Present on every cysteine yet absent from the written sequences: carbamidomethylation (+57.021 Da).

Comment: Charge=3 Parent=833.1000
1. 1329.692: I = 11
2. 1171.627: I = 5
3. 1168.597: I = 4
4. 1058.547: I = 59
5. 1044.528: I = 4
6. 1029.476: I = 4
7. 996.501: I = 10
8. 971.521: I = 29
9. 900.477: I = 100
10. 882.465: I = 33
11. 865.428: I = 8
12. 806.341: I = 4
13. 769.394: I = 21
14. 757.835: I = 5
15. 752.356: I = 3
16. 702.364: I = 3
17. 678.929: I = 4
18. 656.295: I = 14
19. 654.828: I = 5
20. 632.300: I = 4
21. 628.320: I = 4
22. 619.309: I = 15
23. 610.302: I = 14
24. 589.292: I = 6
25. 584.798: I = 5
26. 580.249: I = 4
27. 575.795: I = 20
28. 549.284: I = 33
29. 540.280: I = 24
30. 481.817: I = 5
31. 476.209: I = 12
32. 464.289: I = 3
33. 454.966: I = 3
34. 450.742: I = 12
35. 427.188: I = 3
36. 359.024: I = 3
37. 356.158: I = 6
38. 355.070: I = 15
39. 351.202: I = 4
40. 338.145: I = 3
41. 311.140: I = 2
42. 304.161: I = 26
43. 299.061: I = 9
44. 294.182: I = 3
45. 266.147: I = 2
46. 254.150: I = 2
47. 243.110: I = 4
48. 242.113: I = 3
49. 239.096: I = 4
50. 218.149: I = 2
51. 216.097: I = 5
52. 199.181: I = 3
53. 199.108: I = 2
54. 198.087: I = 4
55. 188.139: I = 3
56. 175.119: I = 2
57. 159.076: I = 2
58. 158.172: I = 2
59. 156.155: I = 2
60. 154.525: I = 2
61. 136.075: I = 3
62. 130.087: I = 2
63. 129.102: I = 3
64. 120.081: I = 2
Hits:
  PTQSNQLINTASALSAPTLLGDER 0.99
Modifications: none; Chemical formula: C105H177N31O39; Monoisotopic mass: 2496.2820 Da; Error: -1.5 ppm; Taxon: Homo sapiens; Neutral mass: 2496.278 Da; Residues the ladder does not order: P1-T2, Q3-Q6, T10-A11, S12-A13, P17-L19, G21-D22
Peak assignments:
1. 1329.692: I = 11 y13
2. 1171.627: I = 5 y11
3. 1168.597: I = 4 b11
4. 1058.547: I = 59 y10
5. 1044.528: I = 4 unknown
6. 1029.476: I = 4 unknown
7. 996.501: I = 10 b9
8. 971.521: I = 29 y9
9. 900.477: I = 100 y8
10. 882.465: I = 33 b8
11. 865.428: I = 8 unknown
12. 806.341: I = 4 unknown
13. 769.394: I = 21 unknown
14. 757.835: I = 5 unknown
15. 752.356: I = 3 b7-NH3
16. 702.364: I = 3 unknown
17. 678.929: I = 4 unknown
18. 656.295: I = 14 b6
19. 654.828: I = 5 unknown
20. 632.300: I = 4 unknown
21. 628.320: I = 4 unknown
22. 619.309: I = 15 unknown
23. 610.302: I = 14 unknown
24. 589.292: I = 6 y5
25. 584.798: I = 5 unknown
26. 580.249: I = 4 unknown
27. 575.795: I = 20 unknown
28. 549.284: I = 33 unknown
29. 540.280: I = 24 unknown
30. 481.817: I = 5 unknown
31. 476.209: I = 12 y4
32. 464.289: I = 3 unknown
33. 454.966: I = 3 unknown
34. 450.742: I = 12 y8^2+
35. 427.188: I = 3 unknown
36. 359.024: I = 3 unknown
37. 356.158: I = 6 unknown
38. 355.070: I = 15 unknown
39. 351.202: I = 4 unknown
40. 338.145: I = 3 unknown
41. 311.140: I = 2 unknown
42. 304.161: I = 26 y2
43. 299.061: I = 9 unknown
44. 294.182: I = 3 unknown
45. 266.147: I = 2 unknown
46. 254.150: I = 2 unknown
47. 243.110: I = 4 internal NQ
48. 242.113: I = 3 unknown
49. 239.096: I = 4 unknown
50. 218.149: I = 2 unknown
51. 216.097: I = 5 internal QS
52. 199.181: I = 3 unknown
53. 199.108: I = 2 b2
54. 198.087: I = 4 internal QS-H2O
55. 188.139: I = 3 unknown
56. 175.119: I = 2 y1
57. 159.076: I = 2 internal AS
58. 158.172: I = 2 unknown
59. 156.155: I = 2 unknown
60. 154.525: I = 2 unknown
61. 136.075: I = 3 unknown
62. 130.087: I = 2 unknown
63. 129.102: I = 3 unknown
64. 120.081: I = 2 unknown

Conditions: Organism(s): Homo sapiens. Fragment ions were generated by HCD.